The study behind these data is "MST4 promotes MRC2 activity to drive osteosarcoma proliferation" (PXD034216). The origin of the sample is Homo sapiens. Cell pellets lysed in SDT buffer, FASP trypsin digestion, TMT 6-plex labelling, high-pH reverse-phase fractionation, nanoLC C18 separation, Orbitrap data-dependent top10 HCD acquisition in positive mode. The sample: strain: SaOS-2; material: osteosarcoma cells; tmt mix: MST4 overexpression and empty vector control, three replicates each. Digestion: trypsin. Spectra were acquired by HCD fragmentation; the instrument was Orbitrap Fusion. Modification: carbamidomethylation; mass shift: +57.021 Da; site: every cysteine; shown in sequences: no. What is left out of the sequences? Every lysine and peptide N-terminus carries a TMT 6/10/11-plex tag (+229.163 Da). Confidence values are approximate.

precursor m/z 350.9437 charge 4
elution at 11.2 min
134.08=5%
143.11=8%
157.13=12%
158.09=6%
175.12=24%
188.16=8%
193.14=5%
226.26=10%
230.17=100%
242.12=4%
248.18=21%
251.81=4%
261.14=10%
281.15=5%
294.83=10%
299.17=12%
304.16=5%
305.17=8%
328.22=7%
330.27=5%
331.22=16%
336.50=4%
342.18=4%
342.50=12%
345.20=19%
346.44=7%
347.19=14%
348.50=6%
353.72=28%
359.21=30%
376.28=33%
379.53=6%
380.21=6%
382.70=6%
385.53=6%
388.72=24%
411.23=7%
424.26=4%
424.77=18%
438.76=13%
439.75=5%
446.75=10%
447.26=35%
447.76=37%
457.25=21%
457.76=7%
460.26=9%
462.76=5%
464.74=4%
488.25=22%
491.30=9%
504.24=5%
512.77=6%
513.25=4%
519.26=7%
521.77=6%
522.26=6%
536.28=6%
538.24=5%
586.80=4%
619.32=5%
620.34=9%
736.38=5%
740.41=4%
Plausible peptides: {"EEHREDK": 0.99}
Monoisotopic mass: 1399.7461 Da
Precursor mass error: -0.3 ppm
Share of listed intensity explained: 46%
Cleavages seen: 6 of 6
Peak annotations:
134.08=5% ?
143.11=8% ?
157.13=12% ?
158.09=6% ?
175.12=24% ?
188.16=8% ?
193.14=5% ?
226.26=10% ?
230.17=100% tag ion
242.12=4% ?
248.18=21% ?
251.81=4% ?
261.14=10% b4^3+
281.15=5% ?
294.83=10% ?
299.17=12% ?
304.16=5% b5^3+
305.17=8% y5^3+
328.22=7% ?
330.27=5% ?
331.22=16% a1
336.50=4% ?
342.18=4% ?
342.50=12% b6^3+
345.20=19% ?
346.44=7% p-H2O^4+
347.19=14% ?
348.50=6% ?
353.72=28% ?
359.21=30% b1
376.28=33% y1
379.53=6% ?
380.21=6% y4-NH3^2+
382.70=6% b4-NH3^2+
385.53=6% ?
388.72=24% y4^2+
411.23=7% ?
424.26=4% ?
424.77=18% ?
438.76=13% ?
439.75=5% ?
446.75=10% ?
447.26=35% ?
447.76=37% ?
457.25=21% y5^2+
457.76=7% ?
460.26=9% a2
462.76=5% ?
464.74=4% ?
488.25=22% b2
491.30=9% y2
504.24=5% b6-H2O^2+
512.77=6% y6-H2O^2+
513.25=4% b6^2+
519.26=7% ?
521.77=6% y6^2+
522.26=6% ?
536.28=6% ?
538.24=5% internal-HRED
586.80=4% ?
619.32=5% ?
620.34=9% y3
736.38=5% ?
740.41=4% ?